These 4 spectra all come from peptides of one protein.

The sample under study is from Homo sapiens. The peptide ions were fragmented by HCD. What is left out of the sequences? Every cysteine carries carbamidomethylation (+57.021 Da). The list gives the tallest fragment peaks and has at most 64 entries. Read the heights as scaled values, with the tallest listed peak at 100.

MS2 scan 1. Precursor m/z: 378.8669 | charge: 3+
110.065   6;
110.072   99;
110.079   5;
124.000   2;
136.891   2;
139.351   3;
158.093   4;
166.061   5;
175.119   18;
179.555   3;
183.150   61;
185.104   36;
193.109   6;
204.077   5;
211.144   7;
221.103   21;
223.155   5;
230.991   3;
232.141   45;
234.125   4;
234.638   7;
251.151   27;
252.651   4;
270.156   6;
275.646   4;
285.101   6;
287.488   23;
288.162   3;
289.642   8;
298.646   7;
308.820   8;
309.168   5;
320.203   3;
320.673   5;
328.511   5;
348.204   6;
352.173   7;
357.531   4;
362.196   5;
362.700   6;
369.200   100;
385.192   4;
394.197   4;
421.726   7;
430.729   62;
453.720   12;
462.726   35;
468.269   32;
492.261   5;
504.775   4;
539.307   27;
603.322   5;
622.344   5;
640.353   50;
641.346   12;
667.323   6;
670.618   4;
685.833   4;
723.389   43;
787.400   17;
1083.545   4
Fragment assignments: 175.12 is y1 +R, 232.14 is y2 +G, 369.20 is y3 +H, 185.10 is y3 2+, 468.27 is y4 +V, 234.64 is y4 2+, 539.31 is y5 +A, 270.16 is y5 2+, 640.35 is y6 +T, 394.20 is y7 2+ +M(ox), 462.73 is y8 2+ +H, 308.82 is y8 3+, 211.14 is b2 +PL, 348.20 is b3 +H, 298.65 is b5 2+ +M(ox)T, 667.32 is b6 +A, 158.09 is y1-NH3, 352.17 is y3-NH3, 622.34 is y6-H2O, 723.39 is y7-CH4SO, 362.20 is y7-CH4SO 2+, 385.19 is y7-H2O 2+, 430.73 is y8-CH4SO 2+, 453.72 is y8-H2O 2+, 289.64 is b5-H2O 2+, 603.32 is b6-CH4SO, 183.15 is a2, 357.53 is parent-CH4SO 3+, 223.16 is int LH-CO, 251.15 is int LH, 285.10 is int HM(ox), 110.07 is immonium H
Putative peptide: PLHM(ox)TAVHGR
Est. probability: 0.99

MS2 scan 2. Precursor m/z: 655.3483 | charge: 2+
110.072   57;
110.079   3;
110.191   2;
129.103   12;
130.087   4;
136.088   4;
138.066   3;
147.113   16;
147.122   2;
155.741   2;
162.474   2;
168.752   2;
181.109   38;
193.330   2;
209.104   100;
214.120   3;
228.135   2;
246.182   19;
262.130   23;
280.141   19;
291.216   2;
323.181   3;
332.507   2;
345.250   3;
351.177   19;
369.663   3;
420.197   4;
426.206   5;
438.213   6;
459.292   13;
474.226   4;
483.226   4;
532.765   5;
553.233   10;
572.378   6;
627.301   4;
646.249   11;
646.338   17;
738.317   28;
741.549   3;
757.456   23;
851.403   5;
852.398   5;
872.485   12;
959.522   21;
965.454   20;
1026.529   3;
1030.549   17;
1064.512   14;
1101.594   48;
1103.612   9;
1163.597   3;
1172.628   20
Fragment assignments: 147.11 is y1 +K, 246.18 is y2 +V, 345.25 is y3 +V, 459.29 is y4 +N, 572.38 is y5 +I, 757.46 is y7 +GQ, 872.49 is y8 +N(deam), 959.52 is y9 +S, 1030.55 is y10 +A, 1101.59 is y11 +A, 1172.63 is y12 +A, 209.10 is b2 +HA, 280.14 is b3 +A, 351.18 is b4 +A, 438.21 is b5 +S, 553.23 is b6 +N(deam), 738.32 is b8 +GQ, 369.66 is b8 2+, 851.40 is b9 +I, 426.21 is b9 2+, 965.45 is b10 +N, 483.23 is b10 2+, 1064.51 is b11 +V, 532.77 is b11 2+, 129.10 is y1-H2O, 130.09 is y1-NH3, 262.13 is b3-H2O, 420.20 is b5-H2O, 474.23 is b10-H2O 2+, 181.11 is a2, 323.18 is a4, 646.34 is parent-H2O 2+, 214.12 is int NV, 228.14 is int IN, 110.07 is immonium H
Putative peptide: HAAASN(deam)GQINVVK
Est. probability: 0.99

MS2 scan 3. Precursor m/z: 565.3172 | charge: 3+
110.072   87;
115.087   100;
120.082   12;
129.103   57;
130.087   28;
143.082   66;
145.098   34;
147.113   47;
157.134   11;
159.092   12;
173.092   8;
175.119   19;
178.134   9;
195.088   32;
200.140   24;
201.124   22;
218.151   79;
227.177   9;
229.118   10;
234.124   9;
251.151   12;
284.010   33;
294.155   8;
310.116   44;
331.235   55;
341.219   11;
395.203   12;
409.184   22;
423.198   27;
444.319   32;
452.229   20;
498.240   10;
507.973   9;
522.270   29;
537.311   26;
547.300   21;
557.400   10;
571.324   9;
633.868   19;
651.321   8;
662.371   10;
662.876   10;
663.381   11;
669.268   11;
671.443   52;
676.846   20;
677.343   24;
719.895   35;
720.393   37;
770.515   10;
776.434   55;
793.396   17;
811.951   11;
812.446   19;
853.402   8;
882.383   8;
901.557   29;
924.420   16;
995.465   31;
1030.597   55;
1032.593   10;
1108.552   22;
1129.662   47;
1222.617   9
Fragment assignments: 147.11 is y1 +K, 218.15 is y2 +A, 331.24 is y3 +L, 444.32 is y4 +L, 557.40 is y5 +L, 671.44 is y6 +N, 770.52 is y7 +V, 901.56 is y8 +M, 1030.60 is y9 +E, 1129.66 is y10 +V, 633.87 is y11 2+ +H, 662.37 is y12 2+ +G, 719.90 is y13 2+ +N(deam), 776.43 is y14 2+ +L, 811.95 is y15 2+ +A, 143.08 is b2 +AA, 793.40 is b8, 924.42 is b9 +M, 129.10 is y1-H2O, 130.09 is y1-NH3, 200.14 is y2-H2O, 201.12 is y2-NH3, 115.09 is a2, 195.09 is int GH, 227.18 is int LL, 229.12 is int LN(deam), 294.16 is int GHV, 310.12 is int N(deam)GH, 341.22 is int NLL, 409.18 is int N(deam)GHV, 423.20 is int LN(deam)GH, 110.07 is immonium H, 662.88 is y12 2+ M+1, 663.38 is y12 2+ M+2, 720.39 is y13 2+ M+1, 812.45 is y15 2+ M+1
Putative peptide: AALN(deam)GHVEMVNLLLAK
Est. probability: 0.99

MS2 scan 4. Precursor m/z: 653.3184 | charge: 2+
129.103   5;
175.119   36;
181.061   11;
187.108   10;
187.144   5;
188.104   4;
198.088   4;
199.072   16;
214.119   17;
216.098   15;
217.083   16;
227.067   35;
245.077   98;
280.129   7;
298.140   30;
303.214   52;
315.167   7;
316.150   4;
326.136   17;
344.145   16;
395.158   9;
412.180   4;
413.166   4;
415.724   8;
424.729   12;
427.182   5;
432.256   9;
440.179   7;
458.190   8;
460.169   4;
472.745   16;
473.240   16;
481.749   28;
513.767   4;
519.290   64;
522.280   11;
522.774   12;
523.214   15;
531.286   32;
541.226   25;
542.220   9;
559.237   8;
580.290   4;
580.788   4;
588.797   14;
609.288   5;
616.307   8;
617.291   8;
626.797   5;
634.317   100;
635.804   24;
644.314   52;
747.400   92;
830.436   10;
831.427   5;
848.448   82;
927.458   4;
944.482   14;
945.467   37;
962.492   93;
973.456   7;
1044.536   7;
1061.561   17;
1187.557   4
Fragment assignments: 175.12 is y1 +R, 303.21 is y2 +K, 432.26 is y3 +E, 519.29 is y4 +S, 634.32 is y5 +D, 747.40 is y6 +L, 848.45 is y7 +T, 424.73 is y7 2+, 962.49 is y8 +N, 481.75 is y8 2+, 1061.56 is y9 +V, 531.29 is y9 2+, 588.80 is y10 2+ +D, 245.08 is b2 +ED, 344.15 is b3 +V, 458.19 is b4 +N, 559.24 is b5 +T, 616.31 is y5-H2O, 617.29 is y5-NH3, 830.44 is y7-H2O, 831.43 is y7-NH3, 415.72 is y7-H2O 2+, 944.48 is y8-H2O, 945.47 is y8-NH3, 472.75 is y8-H2O 2+, 473.24 is y8-NH3 2+, 1044.54 is y9-NH3, 522.28 is y9-H2O 2+, 522.77 is y9-NH3 2+, 580.29 is y10-NH3 2+, 227.07 is b2-H2O, 326.14 is b3-H2O, 440.18 is b4-H2O, 541.23 is b5-H2O, 217.08 is a2, 316.15 is a3, 644.31 is parent-H2O 2+, 188.10 is int NT-CO, 198.09 is int NT-H2O, 214.12 is int VN, 216.10 is int NT, 315.17 is int VNT, 580.79 is y10-NH3 2+ M+1
Putative peptide: EDVNTLDSEKR
Est. probability: 0.99

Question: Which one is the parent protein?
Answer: Serine/threonine-protein phosphatase 6 regulatory ankyrin repeat subunit B (ANKRD44, Q8N8A2).

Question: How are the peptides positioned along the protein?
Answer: EDVNTLDSEKR (32-42), AALNGHVEMVNLLLAK (147-162), HAAASNGQINVVK (211-223), PLHMTAVHGR (309-318).

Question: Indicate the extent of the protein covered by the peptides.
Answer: Sequence coverage: 50/993 residues, 5%.